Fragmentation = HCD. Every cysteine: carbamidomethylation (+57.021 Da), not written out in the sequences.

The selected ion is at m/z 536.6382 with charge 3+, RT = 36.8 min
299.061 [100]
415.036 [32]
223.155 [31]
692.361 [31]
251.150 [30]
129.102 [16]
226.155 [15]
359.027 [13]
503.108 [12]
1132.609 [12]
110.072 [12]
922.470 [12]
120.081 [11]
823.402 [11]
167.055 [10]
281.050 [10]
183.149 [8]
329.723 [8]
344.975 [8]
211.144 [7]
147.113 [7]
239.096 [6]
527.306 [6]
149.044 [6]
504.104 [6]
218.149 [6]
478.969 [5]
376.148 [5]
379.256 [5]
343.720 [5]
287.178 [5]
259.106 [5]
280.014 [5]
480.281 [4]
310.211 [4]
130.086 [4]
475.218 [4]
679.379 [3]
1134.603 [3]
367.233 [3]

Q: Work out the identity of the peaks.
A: y1 at 147.113, y2 at 218.149, y4 at 480.281, y6 at 692.361, y7 at 823.402, y8 at 922.470, y10 at 1132.609, y12++ at 679.379, b2 at 251.150, b5++ at 287.178, b6++ at 343.720, y1-H2O at 129.102, y1-NH3 at 130.086, a2 at 223.155, internal-PIV at 310.211, internal-PDY at 376.148, internal-PDYV at 475.218, immonium H at 110.072

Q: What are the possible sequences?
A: HIPKPIVMPDYVAK
Confidence in the match: near certain